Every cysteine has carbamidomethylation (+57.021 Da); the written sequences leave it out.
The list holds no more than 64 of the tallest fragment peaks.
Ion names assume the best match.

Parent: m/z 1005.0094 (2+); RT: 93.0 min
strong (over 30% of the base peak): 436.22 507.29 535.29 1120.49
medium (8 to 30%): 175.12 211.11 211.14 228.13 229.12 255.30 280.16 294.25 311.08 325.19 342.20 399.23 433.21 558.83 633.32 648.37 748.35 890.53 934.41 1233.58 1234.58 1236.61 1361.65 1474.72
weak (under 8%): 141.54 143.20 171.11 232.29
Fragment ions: 175.12 y(1); 633.32 y(5); 748.35 y(6); 934.41 y(8); 1120.49 y(9); 1233.58 y(10); 1361.65 y(11); 1474.72 y(12); 436.22 b(4); 535.29 b(5); 648.37 b(6); 280.16 a(3); 507.29 a(5); 211.11 VE-H2O internal; 228.13 VQ internal; 229.12 VE internal; 325.19 PVQ internal; 1234.58 y(10)+i
Proposed peptide: (pyro)-QPVQVLQIWADDVETER
Match probability: 0.99
Monoisotopic mass: 2007.9902 Da; Precursor mass error: +7.0 ppm; Share of listed intensity explained: 75%; Cleavages seen: 9 of 16; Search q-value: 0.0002; Measured neutral mass: 2008.004 Da

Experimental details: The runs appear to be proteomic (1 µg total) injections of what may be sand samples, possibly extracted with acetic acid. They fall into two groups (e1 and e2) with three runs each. The sample was digested using trypsin. MS/MS fragmentation: HCD.